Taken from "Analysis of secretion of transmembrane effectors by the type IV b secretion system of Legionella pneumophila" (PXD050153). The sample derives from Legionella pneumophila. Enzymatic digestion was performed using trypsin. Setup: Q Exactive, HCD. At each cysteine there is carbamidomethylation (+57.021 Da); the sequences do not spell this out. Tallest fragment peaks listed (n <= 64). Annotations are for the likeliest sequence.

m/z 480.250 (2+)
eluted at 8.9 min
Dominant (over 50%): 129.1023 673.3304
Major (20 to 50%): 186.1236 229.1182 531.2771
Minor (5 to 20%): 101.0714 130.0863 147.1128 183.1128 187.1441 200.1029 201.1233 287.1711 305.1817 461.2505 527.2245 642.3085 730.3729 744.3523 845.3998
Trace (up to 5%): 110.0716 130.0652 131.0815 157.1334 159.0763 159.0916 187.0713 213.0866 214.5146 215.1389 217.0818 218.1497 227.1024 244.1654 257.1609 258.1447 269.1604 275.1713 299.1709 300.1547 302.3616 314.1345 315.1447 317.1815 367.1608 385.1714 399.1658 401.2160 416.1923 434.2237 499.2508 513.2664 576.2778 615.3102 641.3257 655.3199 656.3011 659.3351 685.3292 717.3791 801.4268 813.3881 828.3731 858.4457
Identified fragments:
| m/z | ion |
|---|---|
| 147.1128 | y(1) |
| 275.1713 | y(2) |
| 461.2505 | y(3) |
| 576.2778 | y(4) |
| 673.3304 | y(5) |
| 801.4268 | y(6) |
| 401.2160 | y(6)++ |
| 858.4457 | y(7) |
| 159.0763 | b(2) |
| 287.1711 | b(3) |
| 499.2508 | b(5) |
| 685.3292 | b(6) |
| 813.3881 | b(7) |
| 129.1023 | y(1)-H2O |
| 130.0863 | y(1)-NH3 |
| 257.1609 | y(2)-H2O |
| 258.1447 | y(2)-NH3 |
| 655.3199 | y(5)-H2O |
| 656.3011 | y(5)-NH3 |
| 269.1604 | b(3)-H2O |
| 131.0815 | a(2) |
| 399.1658 | internal PDW |
| 527.2245 | internal PDWQ |
| 101.0714 | imm Q |
| 159.0916 | imm W |
Best candidate: TGKPDWQK, probability 99%
PTMs: none | Chemical formula: C43H66N12O13 | Explained intensity: 52% | Cleavages seen: 7 of 7 | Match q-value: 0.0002 | Protein match: Acyl-coenzyme A dehydrogenase (JBJ86_06495, A0AAN5T0Y3) | Precursor neutral mass: 958.485 Da | Specificity: one end was not made by the enzyme | Order not shown by the fragments: none